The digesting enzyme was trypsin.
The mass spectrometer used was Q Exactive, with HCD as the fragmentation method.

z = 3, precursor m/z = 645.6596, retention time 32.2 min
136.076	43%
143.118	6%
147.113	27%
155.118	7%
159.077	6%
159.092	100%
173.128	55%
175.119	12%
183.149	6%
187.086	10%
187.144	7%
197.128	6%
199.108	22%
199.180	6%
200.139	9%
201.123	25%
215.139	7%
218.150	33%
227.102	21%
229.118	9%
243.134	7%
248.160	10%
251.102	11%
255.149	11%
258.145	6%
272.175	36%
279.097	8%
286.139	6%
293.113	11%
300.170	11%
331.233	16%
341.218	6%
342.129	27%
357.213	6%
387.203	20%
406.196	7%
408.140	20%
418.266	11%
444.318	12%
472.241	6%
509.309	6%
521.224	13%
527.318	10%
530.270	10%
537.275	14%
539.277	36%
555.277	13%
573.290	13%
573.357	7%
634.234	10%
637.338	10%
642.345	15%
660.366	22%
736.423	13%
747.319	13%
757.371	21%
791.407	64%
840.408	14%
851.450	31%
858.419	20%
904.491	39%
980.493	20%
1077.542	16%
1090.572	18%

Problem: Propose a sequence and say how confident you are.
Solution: DGIKLDDTPEDYELIAK (confidence 99%)

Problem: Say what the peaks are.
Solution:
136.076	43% [Y immonium]
143.118	6% [n/a]
147.113	27% [y1]
155.118	7% [n/a]
159.077	6% [n/a]
159.092	100% [n/a]
173.128	55% [n/a]
175.119	12% [n/a]
183.149	6% [n/a]
187.086	10% [n/a]
187.144	7% [n/a]
197.128	6% [n/a]
199.108	22% [b4-NH3(2+)]
199.180	6% [n/a]
200.139	9% [y2-H2O]
201.123	25% [y2-NH3]
215.139	7% [n/a]
218.150	33% [y2]
227.102	21% [n/a]
229.118	9% [n/a]
243.134	7% [n/a]
248.160	10% [n/a]
251.102	11% [n/a]
255.149	11% [n/a]
258.145	6% [a3]
272.175	36% [n/a]
279.097	8% [n/a]
286.139	6% [b3]
293.113	11% [n/a]
300.170	11% [n/a]
331.233	16% [y3]
341.218	6% [n/a]
342.129	27% [internal PED]
357.213	6% [internal KLD]
387.203	20% [n/a]
406.196	7% [internal YEL]
408.140	20% [internal EDY]
418.266	11% [n/a]
444.318	12% [y4]
472.241	6% [internal KLDD]
509.309	6% [b5-H2O]
521.224	13% [internal DYEL]
527.318	10% [b5]
530.270	10% [y9-H2O(2+)]
537.275	14% [n/a]
539.277	36% [y9(2+)]
555.277	13% [n/a]
573.290	13% [n/a]
573.357	7% [y5]
634.234	10% [internal PEDYE]
637.338	10% [n/a]
642.345	15% [b6]
660.366	22% [n/a]
736.423	13% [y6]
747.319	13% [internal PEDYEL]
757.371	21% [b7]
791.407	64% [n/a]
840.408	14% [b8-H2O]
851.450	31% [y7]
858.419	20% [b8]
904.491	39% [n/a]
980.493	20% [y8]
1077.542	16% [y9]
1090.572	18% [n/a]